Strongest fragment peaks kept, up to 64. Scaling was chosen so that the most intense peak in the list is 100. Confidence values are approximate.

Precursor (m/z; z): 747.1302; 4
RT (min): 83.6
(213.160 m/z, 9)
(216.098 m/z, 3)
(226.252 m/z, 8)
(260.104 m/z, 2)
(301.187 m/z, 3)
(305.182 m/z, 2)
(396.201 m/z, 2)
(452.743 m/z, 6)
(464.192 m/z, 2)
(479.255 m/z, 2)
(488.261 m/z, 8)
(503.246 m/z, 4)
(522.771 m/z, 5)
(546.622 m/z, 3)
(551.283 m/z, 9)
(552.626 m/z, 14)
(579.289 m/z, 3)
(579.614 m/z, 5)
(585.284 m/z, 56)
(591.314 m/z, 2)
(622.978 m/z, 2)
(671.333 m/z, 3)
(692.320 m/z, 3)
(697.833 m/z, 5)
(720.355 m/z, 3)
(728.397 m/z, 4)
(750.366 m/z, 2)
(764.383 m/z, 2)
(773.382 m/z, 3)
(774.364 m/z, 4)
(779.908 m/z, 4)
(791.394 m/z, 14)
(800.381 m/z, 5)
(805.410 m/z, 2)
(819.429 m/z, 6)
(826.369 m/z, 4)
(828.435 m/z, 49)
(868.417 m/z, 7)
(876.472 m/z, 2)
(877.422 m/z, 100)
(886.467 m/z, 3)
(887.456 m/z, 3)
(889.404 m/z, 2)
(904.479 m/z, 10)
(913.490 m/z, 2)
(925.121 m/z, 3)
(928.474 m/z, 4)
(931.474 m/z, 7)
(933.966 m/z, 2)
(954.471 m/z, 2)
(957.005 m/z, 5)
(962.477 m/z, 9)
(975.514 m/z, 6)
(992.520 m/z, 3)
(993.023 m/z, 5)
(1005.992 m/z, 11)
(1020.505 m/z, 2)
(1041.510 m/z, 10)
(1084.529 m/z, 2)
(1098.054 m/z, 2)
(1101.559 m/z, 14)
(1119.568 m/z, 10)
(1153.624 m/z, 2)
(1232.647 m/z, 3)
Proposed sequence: VLTNYEAIASGLPGTSSQIEKPKS[+79.9663]ETGK
Estimated probability: 95%
Lower-ranked matches: VLTNYEAIASGLPGTSSQIEKPKSET[+79.9663]GK (prob. 5%)
Modified residues: phosphorylation on S24; Calculated monoisotopic mass: 2984.4744 Da; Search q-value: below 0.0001; Neutral mass: 2984.492 Da; Residues the ladder does not order: V1-L2, T3-Y5, P13-G14, T15-E20, P22-E25, T26-K28
Ions assigned (top candidate):
mz,ion
213.160,b2
216.098,int(TN)
305.182,y3
503.246,y5-98
585.284,y16^3
591.314,b5
622.978,y17^3
697.833,y12-17^2
720.355,b6
728.397,y7-98
773.382,b7-18
774.364,b7-17
779.908,y15-98^2
791.394,b7
800.381,y14^2
826.369,y7
828.435,y16-98^2
868.417,y16-18^2
877.422,y16^2
886.467,b8-18
887.456,b8-17
904.479,b8
913.490,y18-98^2
925.121,y26^3
933.966,y17^2
954.471,y8
957.005,y19-98^2
962.477,y18^2
975.514,b9
992.520,y20-98^2
993.023,y20-98^2 M+1
1005.992,y19^2
1041.510,y20^2
1098.054,y21^2
1101.559,b11-18
1119.568,b11
1232.647,b12

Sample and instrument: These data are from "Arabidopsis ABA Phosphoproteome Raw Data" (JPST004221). Sample species: Arabidopsis thaliana. Sample conditions: strain: Col-0; genotype: wild type; material: shoot; treatment: abscisic acid (ABA); dose: 50 µM; time: 90 min; extract: phosphopeptide enrichment (HAMMOC). The proteins had been digested by trypsin. The fragmentation method was HCD, and the measurements were made on Q Exactive.